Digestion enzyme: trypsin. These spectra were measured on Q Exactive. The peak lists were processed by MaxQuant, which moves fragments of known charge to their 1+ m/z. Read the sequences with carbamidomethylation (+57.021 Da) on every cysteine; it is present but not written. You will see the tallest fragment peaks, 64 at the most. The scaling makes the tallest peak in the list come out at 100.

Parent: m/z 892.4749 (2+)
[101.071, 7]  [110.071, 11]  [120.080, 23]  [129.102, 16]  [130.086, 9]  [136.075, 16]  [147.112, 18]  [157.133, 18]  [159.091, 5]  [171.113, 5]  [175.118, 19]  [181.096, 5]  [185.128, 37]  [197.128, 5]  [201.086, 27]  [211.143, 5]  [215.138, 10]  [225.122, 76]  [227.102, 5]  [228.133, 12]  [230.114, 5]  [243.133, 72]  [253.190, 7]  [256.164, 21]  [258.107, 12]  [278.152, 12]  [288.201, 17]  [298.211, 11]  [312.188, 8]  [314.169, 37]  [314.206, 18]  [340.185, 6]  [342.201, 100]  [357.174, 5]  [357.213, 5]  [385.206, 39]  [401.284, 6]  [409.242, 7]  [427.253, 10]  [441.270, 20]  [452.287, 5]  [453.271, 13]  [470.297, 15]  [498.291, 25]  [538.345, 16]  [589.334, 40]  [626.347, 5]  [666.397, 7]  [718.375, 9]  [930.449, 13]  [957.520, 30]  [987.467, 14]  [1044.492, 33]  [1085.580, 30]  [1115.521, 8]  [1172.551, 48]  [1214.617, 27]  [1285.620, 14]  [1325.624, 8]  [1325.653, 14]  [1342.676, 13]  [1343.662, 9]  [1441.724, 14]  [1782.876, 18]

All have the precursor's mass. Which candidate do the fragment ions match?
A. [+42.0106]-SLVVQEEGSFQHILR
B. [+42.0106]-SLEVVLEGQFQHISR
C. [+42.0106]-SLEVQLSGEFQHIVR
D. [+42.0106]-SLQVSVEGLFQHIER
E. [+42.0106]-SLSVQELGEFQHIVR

A
Matched fragment ions of the b and y series: 10 for A, 3 for B, 2 for C, 2 for D and 2 for E.

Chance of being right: 0.98
Peak identities:
101.071 Q immonium
110.071 H immonium
120.080 F immonium
175.118 y1+
215.138 a2+
225.122 b2-H2O+
243.133 b2+
288.201 y2+
314.206 a3+
342.201 b3+
357.174 internal-VQE
401.284 y3+
441.270 b4+
538.345 y4+
666.397 y5+
957.520 y8+
1325.653 y11-H2O+
1343.662 y11+